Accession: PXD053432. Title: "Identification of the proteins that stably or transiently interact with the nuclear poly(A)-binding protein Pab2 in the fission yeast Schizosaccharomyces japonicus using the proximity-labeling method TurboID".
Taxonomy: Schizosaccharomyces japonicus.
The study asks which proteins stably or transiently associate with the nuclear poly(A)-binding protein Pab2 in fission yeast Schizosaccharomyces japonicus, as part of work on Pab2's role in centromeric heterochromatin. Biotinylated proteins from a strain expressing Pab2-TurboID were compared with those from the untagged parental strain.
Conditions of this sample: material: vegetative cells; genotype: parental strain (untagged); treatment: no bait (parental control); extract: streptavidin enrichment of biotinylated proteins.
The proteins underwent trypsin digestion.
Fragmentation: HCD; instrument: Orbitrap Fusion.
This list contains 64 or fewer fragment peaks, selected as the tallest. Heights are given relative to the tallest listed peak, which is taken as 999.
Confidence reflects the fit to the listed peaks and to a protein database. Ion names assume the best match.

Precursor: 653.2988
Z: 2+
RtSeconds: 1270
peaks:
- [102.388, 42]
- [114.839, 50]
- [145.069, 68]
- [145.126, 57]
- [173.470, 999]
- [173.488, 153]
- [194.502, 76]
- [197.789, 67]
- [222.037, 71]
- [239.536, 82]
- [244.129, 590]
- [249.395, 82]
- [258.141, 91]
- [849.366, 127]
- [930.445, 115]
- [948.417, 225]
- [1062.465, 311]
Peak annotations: 244.129 = y(2); 849.366 = b(7); 948.417 = b(8); 1062.465 = b(9)
Call: HVC[+57.0215]TTSYVNPQ (fairly high, 85%)
Elemental formula: C55H84N16O19S; Calculated mass: 1304.5819 Da; Mass error: +0.9 ppm; Intensity explained: 39%; Backbone bonds with an ion: 3 of 10; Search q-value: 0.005; Taxon: Schizosaccharomyces japonicus; Precursor neutral mass: 1304.583 Da; Specificity: one end was not made by the enzyme